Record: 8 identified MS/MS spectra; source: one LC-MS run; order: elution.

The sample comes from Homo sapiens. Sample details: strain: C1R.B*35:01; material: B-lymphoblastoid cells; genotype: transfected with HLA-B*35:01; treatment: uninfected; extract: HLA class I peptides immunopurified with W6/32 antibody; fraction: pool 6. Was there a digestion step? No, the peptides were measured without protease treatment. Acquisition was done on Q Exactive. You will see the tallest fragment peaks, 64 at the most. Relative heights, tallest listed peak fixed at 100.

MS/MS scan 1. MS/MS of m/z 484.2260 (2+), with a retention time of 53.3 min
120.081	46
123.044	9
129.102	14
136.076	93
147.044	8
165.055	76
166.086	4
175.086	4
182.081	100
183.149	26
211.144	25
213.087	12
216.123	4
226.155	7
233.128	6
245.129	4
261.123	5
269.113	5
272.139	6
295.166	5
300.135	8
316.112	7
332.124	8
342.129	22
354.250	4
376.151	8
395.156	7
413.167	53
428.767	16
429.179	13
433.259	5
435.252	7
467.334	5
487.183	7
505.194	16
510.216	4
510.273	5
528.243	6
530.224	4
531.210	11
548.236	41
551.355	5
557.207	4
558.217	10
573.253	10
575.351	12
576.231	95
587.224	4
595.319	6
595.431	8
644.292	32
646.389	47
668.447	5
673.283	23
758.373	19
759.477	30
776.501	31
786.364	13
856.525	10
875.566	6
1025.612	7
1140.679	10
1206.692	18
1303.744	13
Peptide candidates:
  YPDEAPLY | 0.99
What each peak is:
120.081	46	?
123.044	9	?
129.102	14	?
136.076	93	immonium Y
147.044	8	?
165.055	76	?
166.086	4	?
175.086	4	?
182.081	100	y1
183.149	26	?
211.144	25	?
213.087	12	?
216.123	4	?
226.155	7	?
233.128	6	a2
245.129	4	?
261.123	5	b2
269.113	5	?
272.139	6	?
295.166	5	y2
300.135	8	?
316.112	7	internal-DEA
332.124	8	?
342.129	22	internal-PDE
354.250	4	?
376.151	8	b3
395.156	7	?
413.167	53	internal-PDEA
428.767	16	?
429.179	13	?
433.259	5	?
435.252	7	?
467.334	5	?
487.183	7	b4-H2O
505.194	16	b4
510.216	4	internal-PDEAP
510.273	5	?
528.243	6	?
530.224	4	?
531.210	11	?
548.236	41	a5
551.355	5	?
557.207	4	?
558.217	10	b5-H2O
573.253	10	?
575.351	12	?
576.231	95	b5
587.224	4	?
595.319	6	?
595.431	8	?
644.292	32	?
646.389	47	?
668.447	5	?
673.283	23	b6
758.373	19	a7
759.477	30	?
776.501	31	?
786.364	13	b7
856.525	10	?
875.566	6	?
1025.612	7	?
1140.679	10	?
1206.692	18	?
1303.744	13	?

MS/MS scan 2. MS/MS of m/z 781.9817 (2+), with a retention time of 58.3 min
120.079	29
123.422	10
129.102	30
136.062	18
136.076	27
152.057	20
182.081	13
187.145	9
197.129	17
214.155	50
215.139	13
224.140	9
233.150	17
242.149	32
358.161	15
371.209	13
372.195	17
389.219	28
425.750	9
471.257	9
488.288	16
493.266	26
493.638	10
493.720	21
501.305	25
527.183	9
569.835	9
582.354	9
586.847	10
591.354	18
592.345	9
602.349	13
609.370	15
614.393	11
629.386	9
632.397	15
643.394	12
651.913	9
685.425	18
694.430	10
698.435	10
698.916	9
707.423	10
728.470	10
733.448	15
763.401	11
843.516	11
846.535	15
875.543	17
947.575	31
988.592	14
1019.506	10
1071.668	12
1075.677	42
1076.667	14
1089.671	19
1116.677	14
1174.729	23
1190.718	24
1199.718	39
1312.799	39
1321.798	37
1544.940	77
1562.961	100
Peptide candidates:
  QIFVKTLTGKTITL | 0.99
What each peak is:
120.079	29	immonium F
123.422	10	?
129.102	30	?
136.062	18	?
136.076	27	?
152.057	20	?
182.081	13	?
187.145	9	?
197.129	17	?
214.155	50	a2
215.139	13	y2-H2O
224.140	9	b2-H2O
233.150	17	y2
242.149	32	b2
358.161	15	?
371.209	13	b3-H2O
372.195	17	b3-NH3
389.219	28	b3
425.750	9	?
471.257	9	b4-NH3
488.288	16	b4
493.266	26	?
493.638	10	?
493.720	21	?
501.305	25	?
527.183	9	?
569.835	9	?
582.354	9	?
586.847	10	?
591.354	18	?
592.345	9	?
602.349	13	?
609.370	15	b11++
614.393	11	y6-H2O
629.386	9	?
632.397	15	y6
643.394	12	?
651.913	9	?
685.425	18	?
694.430	10	?
698.435	10	?
698.916	9	?
707.423	10	b13-H2O++
728.470	10	?
733.448	15	y7
763.401	11	?
843.516	11	?
846.535	15	y8
875.543	17	?
947.575	31	y9
988.592	14	b9
1019.506	10	?
1071.668	12	?
1075.677	42	y10
1076.667	14	?
1089.671	19	?
1116.677	14	b10
1174.729	23	y11
1190.718	24	?
1199.718	39	b11-H2O
1312.799	39	b12-H2O
1321.798	37	y12
1544.940	77	?
1562.961	100	prec

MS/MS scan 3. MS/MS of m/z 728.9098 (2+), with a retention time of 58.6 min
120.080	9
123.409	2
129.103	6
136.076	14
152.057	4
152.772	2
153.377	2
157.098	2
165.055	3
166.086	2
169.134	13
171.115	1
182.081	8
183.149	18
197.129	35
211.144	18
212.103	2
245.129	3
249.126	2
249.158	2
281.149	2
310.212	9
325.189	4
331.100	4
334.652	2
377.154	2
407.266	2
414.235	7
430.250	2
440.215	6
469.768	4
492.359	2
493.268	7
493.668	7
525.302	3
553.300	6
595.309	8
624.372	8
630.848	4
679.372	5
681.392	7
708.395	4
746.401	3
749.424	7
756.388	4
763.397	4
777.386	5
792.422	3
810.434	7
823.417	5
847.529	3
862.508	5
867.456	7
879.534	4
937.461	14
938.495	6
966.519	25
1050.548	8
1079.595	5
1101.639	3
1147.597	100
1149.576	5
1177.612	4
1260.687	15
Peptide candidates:
  VPLPINDLKEGVY | 0.99
What each peak is:
120.080	9	?
123.409	2	?
129.103	6	internal-GV-CO
136.076	14	immonium Y
152.057	4	?
152.772	2	?
153.377	2	?
157.098	2	internal-GV
165.055	3	?
166.086	2	?
169.134	13	a2
171.115	1	?
182.081	8	y1
183.149	18	internal-PL-CO
197.129	35	b2
211.144	18	internal-PL
212.103	2	?
245.129	3	?
249.126	2	?
249.158	2	?
281.149	2	y2
310.212	9	b3
325.189	4	internal-PIN
331.100	4	?
334.652	2	?
377.154	2	?
407.266	2	b4
414.235	7	internal-KEGV
430.250	2	?
440.215	6	internal-PIND
469.768	4	?
492.359	2	?
493.268	7	?
493.668	7	?
525.302	3	?
553.300	6	internal-PINDL
595.309	8	y5
624.372	8	?
630.848	4	y11++
679.372	5	y12++
681.392	7	internal-PINDLK
708.395	4	y6
746.401	3	?
749.424	7	b7
756.388	4	?
763.397	4	?
777.386	5	?
792.422	3	?
810.434	7	?
823.417	5	y7
847.529	3	?
862.508	5	b8
867.456	7	?
879.534	4	?
937.461	14	y8
938.495	6	?
966.519	25	?
1050.548	8	y9
1079.595	5	?
1101.639	3	b10-H2O
1147.597	100	y10
1149.576	5	?
1177.612	4	?
1260.687	15	y11

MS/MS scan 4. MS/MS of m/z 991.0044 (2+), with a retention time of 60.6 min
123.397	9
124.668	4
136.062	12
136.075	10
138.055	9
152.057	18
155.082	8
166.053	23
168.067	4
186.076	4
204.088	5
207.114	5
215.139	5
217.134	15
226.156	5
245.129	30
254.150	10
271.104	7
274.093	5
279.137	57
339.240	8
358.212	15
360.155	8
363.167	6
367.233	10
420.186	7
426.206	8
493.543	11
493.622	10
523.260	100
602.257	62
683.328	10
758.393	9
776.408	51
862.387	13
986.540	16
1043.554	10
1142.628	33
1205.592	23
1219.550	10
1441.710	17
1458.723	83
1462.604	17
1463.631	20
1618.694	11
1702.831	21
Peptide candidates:
  GPVLNTGHPLGVNSDPFLM(+15.99) | 0.99
What each peak is:
123.397	9	?
124.668	4	?
136.062	12	?
136.075	10	?
138.055	9	?
152.057	18	?
155.082	8	b2
166.053	23	y1
168.067	4	?
186.076	4	?
204.088	5	?
207.114	5	?
215.139	5	y2-CH4SO
217.134	15	internal-PF-CO
226.156	5	a3
245.129	30	internal-PF
254.150	10	b3
271.104	7	?
274.093	5	?
279.137	57	y2
339.240	8	a4
358.212	15	internal-PFL
360.155	8	internal-DPF
363.167	6	?
367.233	10	b4
420.186	7	?
426.206	8	y3
493.543	11	?
493.622	10	?
523.260	100	y4
602.257	62	?
683.328	10	?
758.393	9	b8-H2O
776.408	51	b8
862.387	13	?
986.540	16	b10
1043.554	10	b11
1142.628	33	b12
1205.592	23	y11
1219.550	10	?
1441.710	17	b15-NH3
1458.723	83	b15
1462.604	17	?
1463.631	20	?
1618.694	11	?
1702.831	21	b17

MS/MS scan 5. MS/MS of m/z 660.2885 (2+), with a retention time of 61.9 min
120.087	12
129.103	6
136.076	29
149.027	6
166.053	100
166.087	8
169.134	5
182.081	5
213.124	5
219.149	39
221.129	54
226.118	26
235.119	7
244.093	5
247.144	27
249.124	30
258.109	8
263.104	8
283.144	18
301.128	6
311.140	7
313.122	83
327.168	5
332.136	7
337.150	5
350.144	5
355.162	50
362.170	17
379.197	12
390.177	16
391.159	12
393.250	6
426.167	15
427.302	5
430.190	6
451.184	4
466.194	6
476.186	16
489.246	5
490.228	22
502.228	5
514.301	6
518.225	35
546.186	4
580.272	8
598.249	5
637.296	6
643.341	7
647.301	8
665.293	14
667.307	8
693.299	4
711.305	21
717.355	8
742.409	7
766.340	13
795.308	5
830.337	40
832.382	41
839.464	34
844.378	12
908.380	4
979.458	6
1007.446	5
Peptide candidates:
  VFDQPQEYFM(+15.99) | 0.99
What each peak is:
120.087	12	?
129.103	6	?
136.076	29	immonium Y
149.027	6	?
166.053	100	y1
166.087	8	?
169.134	5	?
182.081	5	?
213.124	5	?
219.149	39	a2
221.129	54	?
226.118	26	?
235.119	7	?
244.093	5	?
247.144	27	b2
249.124	30	y2-CH4SO
258.109	8	?
263.104	8	?
283.144	18	?
301.128	6	?
311.140	7	?
313.122	83	y2
327.168	5	?
332.136	7	?
337.150	5	internal-PQE-H2O
350.144	5	?
355.162	50	internal-PQE
362.170	17	b3
379.197	12	?
390.177	16	?
391.159	12	internal-FDQ
393.250	6	?
426.167	15	?
427.302	5	?
430.190	6	?
451.184	4	?
466.194	6	?
476.186	16	y3
489.246	5	?
490.228	22	b4
502.228	5	?
514.301	6	?
518.225	35	internal-PQEY
546.186	4	?
580.272	8	?
598.249	5	?
637.296	6	?
643.341	7	?
647.301	8	?
665.293	14	internal-PQEYF
667.307	8	?
693.299	4	?
711.305	21	?
717.355	8	?
742.409	7	?
766.340	13	y6-CH4SO
795.308	5	?
830.337	40	y6
832.382	41	?
839.464	34	?
844.378	12	b7
908.380	4	?
979.458	6	a8
1007.446	5	b8

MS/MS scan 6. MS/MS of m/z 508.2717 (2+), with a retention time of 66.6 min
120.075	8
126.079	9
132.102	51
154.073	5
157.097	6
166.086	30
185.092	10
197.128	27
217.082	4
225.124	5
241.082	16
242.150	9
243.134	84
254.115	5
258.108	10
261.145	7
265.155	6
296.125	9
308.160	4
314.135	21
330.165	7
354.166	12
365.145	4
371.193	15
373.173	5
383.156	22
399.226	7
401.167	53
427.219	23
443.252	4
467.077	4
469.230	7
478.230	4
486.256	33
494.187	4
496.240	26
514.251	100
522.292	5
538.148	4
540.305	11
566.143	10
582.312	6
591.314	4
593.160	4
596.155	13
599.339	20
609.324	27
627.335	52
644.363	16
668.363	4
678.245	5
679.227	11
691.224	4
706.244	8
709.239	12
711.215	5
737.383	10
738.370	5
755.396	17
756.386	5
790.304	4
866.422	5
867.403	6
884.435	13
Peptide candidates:
  SPSEILQEL | 0.98
What each peak is:
120.075	8	?
126.079	9	?
132.102	51	y1
154.073	5	?
157.097	6	a2
166.086	30	?
185.092	10	b2
197.128	27	?
217.082	4	internal-SE
225.124	5	?
241.082	16	?
242.150	9	internal-LQ
243.134	84	y2-H2O
254.115	5	b3-H2O
258.108	10	internal-QE
261.145	7	y2
265.155	6	?
296.125	9	internal-PSE-H2O
308.160	4	?
314.135	21	internal-PSE
330.165	7	internal-SEI
354.166	12	?
365.145	4	?
371.193	15	y3-H2O
373.173	5	a4
383.156	22	b4-H2O
399.226	7	?
401.167	53	b4
427.219	23	internal-PSEI
443.252	4	internal-SEIL
467.077	4	?
469.230	7	?
478.230	4	?
486.256	33	a5
494.187	4	?
496.240	26	b5-H2O
514.251	100	b5
522.292	5	?
538.148	4	?
540.305	11	internal-PSEIL
566.143	10	?
582.312	6	?
591.314	4	?
593.160	4	?
596.155	13	?
599.339	20	a6
609.324	27	b6-H2O
627.335	52	b6
644.363	16	?
668.363	4	internal-PSEILQ
678.245	5	?
679.227	11	?
691.224	4	?
706.244	8	?
709.239	12	?
711.215	5	?
737.383	10	b7-H2O
738.370	5	b7-NH3
755.396	17	b7
756.386	5	?
790.304	4	?
866.422	5	b8-H2O
867.403	6	b8-NH3
884.435	13	b8

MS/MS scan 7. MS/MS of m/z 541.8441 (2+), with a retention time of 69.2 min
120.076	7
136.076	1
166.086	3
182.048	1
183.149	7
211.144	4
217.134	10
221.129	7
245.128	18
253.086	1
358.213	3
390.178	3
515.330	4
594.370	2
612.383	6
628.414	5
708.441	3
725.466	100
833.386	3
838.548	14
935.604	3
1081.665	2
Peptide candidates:
  FPIPLINRL | 0.99
What each peak is:
120.076	7	?
136.076	1	?
166.086	3	?
182.048	1	?
183.149	7	internal-PI-CO
211.144	4	internal-PI
217.134	10	a2
221.129	7	?
245.128	18	b2
253.086	1	?
358.213	3	b3
390.178	3	?
515.330	4	y4
594.370	2	internal-PLINR
612.383	6	?
628.414	5	y5
708.441	3	y6-NH3
725.466	100	y6
833.386	3	?
838.548	14	y7
935.604	3	y8
1081.665	2	?

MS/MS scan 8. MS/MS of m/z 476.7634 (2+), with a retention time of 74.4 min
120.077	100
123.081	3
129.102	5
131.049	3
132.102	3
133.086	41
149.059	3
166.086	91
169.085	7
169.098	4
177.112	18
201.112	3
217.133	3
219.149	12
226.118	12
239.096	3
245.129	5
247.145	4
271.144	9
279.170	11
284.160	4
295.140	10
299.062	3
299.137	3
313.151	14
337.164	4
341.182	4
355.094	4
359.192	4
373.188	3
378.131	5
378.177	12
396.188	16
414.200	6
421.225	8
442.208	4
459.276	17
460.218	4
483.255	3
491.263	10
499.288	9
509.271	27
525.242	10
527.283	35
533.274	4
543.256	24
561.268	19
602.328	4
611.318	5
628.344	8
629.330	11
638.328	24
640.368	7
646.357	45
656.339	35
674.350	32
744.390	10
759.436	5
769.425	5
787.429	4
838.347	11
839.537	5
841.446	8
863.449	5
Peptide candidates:
  FPAGSTLIF | 0.99
What each peak is:
120.077	100	?
123.081	3	?
129.102	5	?
131.049	3	?
132.102	3	?
133.086	41	?
149.059	3	?
166.086	91	y1
169.085	7	?
169.098	4	?
177.112	18	?
201.112	3	?
217.133	3	a2
219.149	12	?
226.118	12	internal-PAG
239.096	3	?
245.129	5	b2
247.145	4	?
271.144	9	?
279.170	11	y2
284.160	4	?
295.140	10	?
299.062	3	?
299.137	3	?
313.151	14	internal-PAGS
337.164	4	?
341.182	4	?
355.094	4	?
359.192	4	internal-GSTL
373.188	3	b4
378.131	5	?
378.177	12	?
396.188	16	?
414.200	6	internal-PAGST
421.225	8	?
442.208	4	b5-H2O
459.276	17	?
460.218	4	b5
483.255	3	?
491.263	10	?
499.288	9	?
509.271	27	?
525.242	10	?
527.283	35	internal-PAGSTL
533.274	4	a6
543.256	24	b6-H2O
561.268	19	b6
602.328	4	?
611.318	5	?
628.344	8	?
629.330	11	?
638.328	24	?
640.368	7	?
646.357	45	a7
656.339	35	b7-H2O
674.350	32	b7
744.390	10	?
759.436	5	a8
769.425	5	b8-H2O
787.429	4	b8
838.347	11	?
839.537	5	?
841.446	8	?
863.449	5	?